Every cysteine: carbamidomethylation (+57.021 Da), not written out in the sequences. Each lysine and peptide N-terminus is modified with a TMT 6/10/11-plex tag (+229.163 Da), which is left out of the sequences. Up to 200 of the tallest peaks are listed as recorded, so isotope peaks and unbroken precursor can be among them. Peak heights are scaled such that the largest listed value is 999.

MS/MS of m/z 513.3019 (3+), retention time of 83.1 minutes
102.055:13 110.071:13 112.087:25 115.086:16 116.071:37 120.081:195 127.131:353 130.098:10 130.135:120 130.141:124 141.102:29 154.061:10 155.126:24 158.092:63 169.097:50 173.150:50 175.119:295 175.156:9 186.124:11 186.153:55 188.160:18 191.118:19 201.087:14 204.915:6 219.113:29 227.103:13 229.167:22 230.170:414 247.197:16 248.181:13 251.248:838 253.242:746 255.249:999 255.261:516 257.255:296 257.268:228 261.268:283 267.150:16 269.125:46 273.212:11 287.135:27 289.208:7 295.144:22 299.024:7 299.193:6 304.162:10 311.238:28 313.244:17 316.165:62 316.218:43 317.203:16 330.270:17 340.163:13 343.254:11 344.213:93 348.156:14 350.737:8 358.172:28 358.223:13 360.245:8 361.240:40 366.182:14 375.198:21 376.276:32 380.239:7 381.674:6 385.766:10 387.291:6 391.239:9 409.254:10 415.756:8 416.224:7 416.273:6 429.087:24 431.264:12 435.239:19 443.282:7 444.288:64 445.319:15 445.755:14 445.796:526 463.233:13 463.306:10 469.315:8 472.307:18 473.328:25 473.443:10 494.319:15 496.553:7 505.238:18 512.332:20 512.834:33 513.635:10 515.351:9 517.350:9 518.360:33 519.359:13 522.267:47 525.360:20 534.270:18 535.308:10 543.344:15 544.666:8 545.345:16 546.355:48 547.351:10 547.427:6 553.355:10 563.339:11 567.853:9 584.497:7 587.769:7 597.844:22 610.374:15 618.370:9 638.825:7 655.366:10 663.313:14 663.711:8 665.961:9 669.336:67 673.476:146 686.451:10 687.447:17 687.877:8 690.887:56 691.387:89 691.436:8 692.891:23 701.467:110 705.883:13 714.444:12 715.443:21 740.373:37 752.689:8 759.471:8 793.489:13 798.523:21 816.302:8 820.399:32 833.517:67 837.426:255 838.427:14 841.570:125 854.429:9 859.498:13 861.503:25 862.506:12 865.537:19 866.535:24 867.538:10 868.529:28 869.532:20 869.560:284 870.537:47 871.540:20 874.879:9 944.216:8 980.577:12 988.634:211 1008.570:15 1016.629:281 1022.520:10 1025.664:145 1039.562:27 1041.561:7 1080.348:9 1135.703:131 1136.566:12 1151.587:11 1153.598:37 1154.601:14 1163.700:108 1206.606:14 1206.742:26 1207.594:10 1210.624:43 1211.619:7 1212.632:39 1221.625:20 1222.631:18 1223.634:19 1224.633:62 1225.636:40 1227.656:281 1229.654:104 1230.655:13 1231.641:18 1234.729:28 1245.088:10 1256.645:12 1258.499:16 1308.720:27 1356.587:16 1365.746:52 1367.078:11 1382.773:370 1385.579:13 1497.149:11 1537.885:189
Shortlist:
  NKPAFFAER [99%]
Elemental formula: C66[13C]8H114N16[15N]2O17
Explained intensity: 34%
Backbone bonds with an ion: 8 of 8
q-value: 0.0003
Observed mass: 1536.884 Da
Order not fixed by the main ion series: none
Peak identities: imm E (102.055), imm R-NH3 (112.087), imm F (120.081), reporter ion (127.131), reporter ion (130.135), reporter ion (130.141), y1-NH3 (158.092), y1 (175.119), tag ion (230.170), y2-NH3 (287.135), y2 (304.162), internal PAF (316.165), a1 (316.218), b1 (344.213), internal FAE (348.156), y3-NH3 (358.172), internal AFF (366.182), y3 (375.198), internal PAFF (463.233), y4-NH3 (505.238), y4 (522.267), internal PAFFA (534.270), y8++ (597.844), internal PAFFAE (663.313), y5 (669.336), a2 (673.476), b2 (701.467), y6 (740.373), b3 (798.523), y7-NH3 (820.399), y7 (837.426), y7 iso1 (838.427), a4 (841.570), b4 (869.560), a5 (988.634), b5 (1016.629), a6 (1135.703), b6 (1163.700), a7 (1206.742), b7 (1234.729), parent (1537.885)

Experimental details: The sample material stems from Cyprinodon variegatus. Sample conditions: run type: fraction series; material: liver; sex: male; TMT mix: 5 ethinyl estradiol 100 ng/L pools and 5 solvent control (DMSO) pools; time: 7 days exposure. Proteins were cut into peptides with trypsin. Data were collected on LTQ Orbitrap Elite.